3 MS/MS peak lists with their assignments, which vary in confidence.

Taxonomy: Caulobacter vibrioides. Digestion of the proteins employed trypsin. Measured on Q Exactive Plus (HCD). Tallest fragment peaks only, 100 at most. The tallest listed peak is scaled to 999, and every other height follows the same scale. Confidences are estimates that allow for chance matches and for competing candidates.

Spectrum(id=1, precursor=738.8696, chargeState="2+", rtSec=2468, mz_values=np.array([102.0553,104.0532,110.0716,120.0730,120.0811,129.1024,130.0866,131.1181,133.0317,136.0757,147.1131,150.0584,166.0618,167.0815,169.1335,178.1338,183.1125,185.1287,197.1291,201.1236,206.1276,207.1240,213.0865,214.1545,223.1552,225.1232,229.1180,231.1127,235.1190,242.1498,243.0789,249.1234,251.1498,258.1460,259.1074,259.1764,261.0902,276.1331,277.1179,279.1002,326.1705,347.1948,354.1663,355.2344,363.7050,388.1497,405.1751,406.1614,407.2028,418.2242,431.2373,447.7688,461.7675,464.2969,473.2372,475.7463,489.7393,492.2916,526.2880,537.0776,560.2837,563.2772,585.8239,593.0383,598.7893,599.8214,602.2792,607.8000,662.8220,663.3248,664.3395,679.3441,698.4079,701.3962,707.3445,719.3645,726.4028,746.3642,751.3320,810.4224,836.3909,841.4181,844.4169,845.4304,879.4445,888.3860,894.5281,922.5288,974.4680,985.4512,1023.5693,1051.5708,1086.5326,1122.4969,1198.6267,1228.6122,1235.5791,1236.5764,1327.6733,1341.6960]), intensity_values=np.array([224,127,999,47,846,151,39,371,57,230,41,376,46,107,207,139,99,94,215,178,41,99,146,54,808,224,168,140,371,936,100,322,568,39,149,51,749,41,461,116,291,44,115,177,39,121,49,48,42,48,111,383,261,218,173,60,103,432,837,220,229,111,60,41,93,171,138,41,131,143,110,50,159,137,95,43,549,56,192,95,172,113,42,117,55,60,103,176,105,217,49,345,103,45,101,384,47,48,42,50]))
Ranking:
1) LQLHPHPVEFEM: 0.99
Monoisotopic mass: 1475.7231 Da; Precursor mass error: +1.0 ppm; Bonds covered: 9 of 11
Explained peaks:
| m/z | ion |
|---|---|
| 150.0584 | y1+ |
| 279.1002 | y2+ |
| 751.3320 | y6+ |
| 888.3860 | y7+ |
| 985.4512 | y8+ |
| 1122.4969 | y9+ |
| 1235.5791 | y10+ |
| 242.1498 | b2+ |
| 355.2344 | b3+ |
| 492.2916 | b4+ |
| 726.4028 | b6+ |
| 363.7050 | b6++ |
| 922.5288 | b8+ |
| 461.7675 | b8++ |
| 1051.5708 | b9+ |
| 526.2880 | b9++ |
| 1198.6267 | b10+ |
| 599.8214 | b10++ |
| 1327.6733 | b11+ |
| 664.3395 | b11++ |
| 261.0902 | y2-H2O+ |
| 225.1232 | b2-NH3+ |
| 214.1545 | a2+ |
| 464.2969 | a4+ |
| 698.4079 | a6+ |
| 894.5281 | a8+ |
| 1023.5693 | a9+ |
| 169.1335 | int PV-CO |
| 197.1291 | int PV |
| 201.1236 | int VE-CO |
| 207.1240 | int HP-CO |
| 223.1552 | int LH-CO |
| 229.1180 | int VE |
| 235.1190 | int HP |
| 249.1234 | int EF-CO |
| 251.1498 | int LH |
| 259.1074 | int EF-H2O |
| 277.1179 | int EF |
| 326.1705 | int PVE |
| 388.1497 | int EFE-H2O |
| 406.1614 | int EFE |
| 431.2373 | int PHPV |
| 473.2372 | int PVEF |
| 560.2837 | int PHPVE |
| 602.2792 | int PVEFE |
| 707.3445 | int PHPVEF |
| 102.0553 | imm E |
| 104.0532 | imm M |
| 110.0716 | imm H |
| 120.0811 | imm F |
| 1236.5764 | y10+ isotope |

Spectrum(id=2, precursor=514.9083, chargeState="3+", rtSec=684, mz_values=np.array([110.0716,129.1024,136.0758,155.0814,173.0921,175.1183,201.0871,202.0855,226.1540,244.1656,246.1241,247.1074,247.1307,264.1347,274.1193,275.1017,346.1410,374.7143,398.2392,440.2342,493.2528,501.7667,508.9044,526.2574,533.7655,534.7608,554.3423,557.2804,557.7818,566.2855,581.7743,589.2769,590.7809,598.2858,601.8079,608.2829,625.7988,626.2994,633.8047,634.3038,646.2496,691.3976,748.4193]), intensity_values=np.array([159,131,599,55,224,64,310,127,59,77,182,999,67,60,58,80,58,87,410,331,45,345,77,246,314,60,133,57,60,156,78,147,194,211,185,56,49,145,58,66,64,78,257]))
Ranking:
1) QYAEGN(deam)MGHRPGPK: 0.98
Monoisotopic mass: 1541.7045 Da; Precursor mass error: -0.9 ppm; Bonds covered: 9 of 13
Explained peaks:
| m/z | ion |
|---|---|
| 244.1656 | y2+ |
| 398.2392 | y4+ |
| 554.3423 | y5+ |
| 691.3976 | y6+ |
| 748.4193 | y7+ |
| 374.7143 | y7++ |
| 440.2342 | y8++ |
| 526.2574 | y10++ |
| 590.7809 | y11++ |
| 626.2994 | y12++ |
| 129.1024 | y1-H2O+ |
| 226.1540 | y2-H2O+ |
| 581.7743 | y11-H2O++ |
| 274.1193 | b2-H2O+ |
| 275.1017 | b2-NH3+ |
| 346.1410 | b3-NH3+ |
| 646.2496 | b6-H2O+ |
| 264.1347 | a2+ |
| 508.9044 | precursor-H2O+++ |
| 155.0814 | int PG |
| 173.0921 | int AE-CO |
| 201.0871 | int AE |
| 110.0716 | imm H |
| 136.0758 | imm Y |

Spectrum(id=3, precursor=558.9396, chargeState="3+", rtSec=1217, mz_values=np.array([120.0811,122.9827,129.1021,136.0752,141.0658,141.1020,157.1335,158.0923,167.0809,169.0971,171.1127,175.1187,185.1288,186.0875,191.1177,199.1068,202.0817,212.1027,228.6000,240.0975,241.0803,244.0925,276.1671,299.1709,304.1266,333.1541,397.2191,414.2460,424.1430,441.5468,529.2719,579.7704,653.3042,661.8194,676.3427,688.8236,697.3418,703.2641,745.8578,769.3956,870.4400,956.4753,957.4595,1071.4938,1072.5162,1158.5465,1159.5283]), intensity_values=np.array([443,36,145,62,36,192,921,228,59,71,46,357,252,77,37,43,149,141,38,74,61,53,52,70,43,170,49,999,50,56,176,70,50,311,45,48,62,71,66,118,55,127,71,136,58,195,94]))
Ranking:
1) AINAFSNSTTN(deam)SYKR: 0.80
2) AINAFSN(deam)STTNSYKR: 0.10
Explained peaks (best match):
| m/z | ion |
|---|---|
| 175.1187 | y1+ |
| 769.3956 | y6+ |
| 870.4400 | y7+ |
| 957.4595 | y8+ |
| 1071.4938 | y9+ |
| 1158.5465 | y10+ |
| 579.7704 | y10++ |
| 653.3042 | y11++ |
| 688.8236 | y12++ |
| 745.8578 | y13++ |
| 185.1288 | b2+ |
| 299.1709 | b3+ |
| 158.0923 | y1-NH3+ |
| 157.1335 | a2+ |
| 186.0875 | int NA |
| 202.0817 | int SN |
| 333.1541 | int NAF |
| 120.0811 | imm F |
| 136.0752 | imm Y |